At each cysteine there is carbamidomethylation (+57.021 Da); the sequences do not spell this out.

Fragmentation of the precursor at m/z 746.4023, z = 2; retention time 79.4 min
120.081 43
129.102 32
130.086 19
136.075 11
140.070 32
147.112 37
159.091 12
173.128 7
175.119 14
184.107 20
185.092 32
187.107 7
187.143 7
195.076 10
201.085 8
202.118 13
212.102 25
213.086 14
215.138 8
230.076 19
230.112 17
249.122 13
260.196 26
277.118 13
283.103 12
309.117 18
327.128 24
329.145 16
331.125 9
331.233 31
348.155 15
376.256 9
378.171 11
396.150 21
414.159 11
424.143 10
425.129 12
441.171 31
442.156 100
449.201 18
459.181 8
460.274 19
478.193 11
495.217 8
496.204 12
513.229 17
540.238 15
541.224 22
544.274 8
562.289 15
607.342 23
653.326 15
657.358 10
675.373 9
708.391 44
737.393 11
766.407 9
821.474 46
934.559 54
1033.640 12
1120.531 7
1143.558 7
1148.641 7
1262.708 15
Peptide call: QTNDVLLTFEALK [99%]
Modified residues: none | Mass error: -5.4 ppm | Intensity explained: 69% | Cleavages seen: 11 of 12 | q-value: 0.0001 | Species: Mus musculus
Matched peaks:
- 120.081: immonium F
- 129.102: y1-H2O+
- 130.086: y1-NH3+
- 147.112: y1+
- 187.143: int(LT-CO)
- 201.085: int(EA)
- 202.118: a2+
- 212.102: b2-H2O+
- 213.086: b2-NH3+
- 215.138: int(LT)
- 230.076: int(ND)
- 230.112: b2+
- 249.122: int(TF)
- 260.196: y2+
- 277.118: int(FE)
- 327.128: b3-NH3+
- 329.145: int(NDV)
- 331.125: int(TND)
- 331.233: y3+
- 348.155: int(FEA)
- 441.171: b4-H2O+
- 442.156: b4-NH3+
- 449.201: int(TFEA)
- 459.181: b4+
- 460.274: y4+
- 540.238: b5-H2O+
- 541.224: b5-NH3+
- 607.342: y5+
- 653.326: b6-H2O+
- 708.391: y6+
- 737.393: precursor-H2O++
- 766.407: b7-H2O+
- 821.474: y7+
- 934.559: y8+
- 1143.558: b10-H2O+
- 1148.641: y10+

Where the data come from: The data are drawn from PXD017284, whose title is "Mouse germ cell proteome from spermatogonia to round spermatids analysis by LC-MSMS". The material is from Mus musculus. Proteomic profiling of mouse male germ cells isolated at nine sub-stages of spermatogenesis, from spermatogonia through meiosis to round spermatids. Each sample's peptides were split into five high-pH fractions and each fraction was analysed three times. The sample: material: male germ cells; fraction: fraction 3. Digestion protease: trypsin. The mass spectrometer used was Q Exactive HF, with HCD as the fragmentation method.